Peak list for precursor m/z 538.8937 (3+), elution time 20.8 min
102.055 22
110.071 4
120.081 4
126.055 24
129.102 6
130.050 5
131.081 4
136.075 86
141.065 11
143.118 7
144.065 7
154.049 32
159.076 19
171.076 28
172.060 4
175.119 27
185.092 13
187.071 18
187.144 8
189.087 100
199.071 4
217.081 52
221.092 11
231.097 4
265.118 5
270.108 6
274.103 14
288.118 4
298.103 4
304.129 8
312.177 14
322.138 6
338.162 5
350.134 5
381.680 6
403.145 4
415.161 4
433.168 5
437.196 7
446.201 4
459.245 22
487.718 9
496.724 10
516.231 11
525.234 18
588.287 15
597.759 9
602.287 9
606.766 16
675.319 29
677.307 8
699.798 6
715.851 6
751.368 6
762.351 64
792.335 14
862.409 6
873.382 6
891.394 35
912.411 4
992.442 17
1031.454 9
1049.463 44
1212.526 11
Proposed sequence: SEGEYGTESSEFHR (99%)
Modified residues: none | Elemental formula: C67H95N19O28 | Monoisotopic mass: 1613.6594 Da | Mass error: -0.1 ppm | Explained intensity: 79% | Bonds covered: 12 of 13 | Observed mass: 1613.659 Da | Peptide ends: one end was not made by the enzyme | Order taken from the database: S1-E2
Fragment ions:
a2 189.087
imm. Y 136.075
y6 762.351
b2 217.081
y9 1049.463
y7 891.394
y5 675.319
y1 175.119
y3 459.245
imm. E 102.055
internal GT 159.076
internal EG 187.071
y9^2 525.234
y8 992.442
y10^2 606.766
y4 588.287
b3 274.103
y2 312.177
internal YG 221.092
internal GT-H2O 141.065
y10 1212.526
y9-H2O^2 516.231
y8^2 496.724
y9-H2O 1031.454
y10-H2O^2 597.759
y8-H2O^2 487.718
internal YGT-H2O 304.129
y7-H2O^2 437.196
y7-H2O 873.382
y12^2 699.798
internal GTE-H2O 270.108
internal YGT 322.138
y6^2 381.680
internal GEY 350.134
y5^2 338.162
internal GT-CO 131.081
b2-H2O 199.071
imm. F 120.081
internal TE 231.097
b4 403.145
internal GTE 288.118
imm. H 110.071
y7^2 446.201

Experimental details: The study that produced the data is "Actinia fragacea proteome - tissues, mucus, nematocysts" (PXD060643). Derived from Actinia fragacea. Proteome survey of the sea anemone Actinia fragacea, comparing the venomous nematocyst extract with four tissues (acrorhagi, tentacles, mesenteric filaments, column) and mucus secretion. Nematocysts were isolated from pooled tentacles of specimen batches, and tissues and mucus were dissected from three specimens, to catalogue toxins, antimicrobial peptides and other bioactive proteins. The sample: extract: SDT buffer protein extract, trypsin digest. Protease used: trypsin. Mass spectrometer used: Q Exactive HF.